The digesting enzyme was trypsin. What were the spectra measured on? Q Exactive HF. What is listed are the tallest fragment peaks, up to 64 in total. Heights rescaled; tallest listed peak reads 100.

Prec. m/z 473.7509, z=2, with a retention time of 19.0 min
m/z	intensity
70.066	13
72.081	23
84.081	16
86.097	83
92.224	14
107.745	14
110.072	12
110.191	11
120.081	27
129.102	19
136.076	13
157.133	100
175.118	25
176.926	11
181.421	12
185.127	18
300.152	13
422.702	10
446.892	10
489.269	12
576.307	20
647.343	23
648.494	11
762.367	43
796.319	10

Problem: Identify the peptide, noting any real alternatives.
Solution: AIDASGGLSR [very strong]

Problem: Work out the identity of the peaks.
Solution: imm. L/I 86.10; a2 157.13; y1 175.12; b2 185.13; b3 300.15; y5 489.27; y6 576.31; y7 647.34; y8 762.37